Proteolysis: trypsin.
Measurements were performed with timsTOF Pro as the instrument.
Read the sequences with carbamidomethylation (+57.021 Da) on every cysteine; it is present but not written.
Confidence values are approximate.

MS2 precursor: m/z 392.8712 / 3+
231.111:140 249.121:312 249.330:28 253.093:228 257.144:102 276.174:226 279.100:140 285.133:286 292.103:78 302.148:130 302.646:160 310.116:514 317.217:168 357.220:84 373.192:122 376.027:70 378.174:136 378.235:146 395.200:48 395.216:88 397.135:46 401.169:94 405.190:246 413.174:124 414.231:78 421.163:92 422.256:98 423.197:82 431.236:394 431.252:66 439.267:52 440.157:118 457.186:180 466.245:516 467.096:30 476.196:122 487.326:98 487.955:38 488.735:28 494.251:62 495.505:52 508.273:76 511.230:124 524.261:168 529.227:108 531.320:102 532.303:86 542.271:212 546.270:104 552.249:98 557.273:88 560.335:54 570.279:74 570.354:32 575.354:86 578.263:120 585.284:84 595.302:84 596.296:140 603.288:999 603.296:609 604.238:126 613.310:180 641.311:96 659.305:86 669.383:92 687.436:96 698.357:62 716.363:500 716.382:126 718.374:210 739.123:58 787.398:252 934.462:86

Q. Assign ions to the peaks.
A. 302.15 y5(2+), 423.20 internal IGDH, 431.24 y3, 529.23 y4-NH3, 546.27 y4, 585.28 y5-H2O, 603.29 y5, 698.36 y6-H2O, 716.36 y6, 787.40 y7, 934.46 y8

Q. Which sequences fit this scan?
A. LEFAIGDHFK
Chance of being right: 0.99
Other possibilities: none